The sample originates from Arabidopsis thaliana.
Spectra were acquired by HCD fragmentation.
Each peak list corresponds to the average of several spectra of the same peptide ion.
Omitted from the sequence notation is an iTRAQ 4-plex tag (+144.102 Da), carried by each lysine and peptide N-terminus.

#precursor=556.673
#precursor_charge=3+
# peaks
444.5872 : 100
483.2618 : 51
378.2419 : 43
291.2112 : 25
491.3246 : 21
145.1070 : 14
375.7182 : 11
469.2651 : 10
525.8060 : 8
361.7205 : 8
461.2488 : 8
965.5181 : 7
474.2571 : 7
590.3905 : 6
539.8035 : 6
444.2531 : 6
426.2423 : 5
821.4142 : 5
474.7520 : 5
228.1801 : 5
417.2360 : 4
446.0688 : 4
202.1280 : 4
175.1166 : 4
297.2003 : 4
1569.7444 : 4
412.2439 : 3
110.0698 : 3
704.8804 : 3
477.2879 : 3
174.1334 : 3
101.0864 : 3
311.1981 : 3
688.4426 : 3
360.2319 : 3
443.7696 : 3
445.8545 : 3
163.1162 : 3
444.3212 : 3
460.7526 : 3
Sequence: GFKETNLVISK - very strong
PTMs: only the fixed ones | Share of listed intensity explained: 53% | Bonds covered: 9 of 10 | From protein: Large ribosomal subunit protein uL22c (rpl22, P56795) | Position in protein: 73-83
Peak assignments: intact tag = 145.1070, a1 = 174.1334, b1 = 202.1280, y1 = 291.2112, b3²⁺ = 311.1981, y2-H2O = 360.2319, b4²⁺ = 375.7182, y2 = 378.2419, b5-H2O²⁺ = 417.2360, b5²⁺ = 426.2423, b6-H2O²⁺ = 474.2571, b6-NH3²⁺ = 474.7520, b6²⁺ = 483.2618, y3 = 491.3246, b7²⁺ = 539.8035, y4 = 590.3905, b6 = 965.5181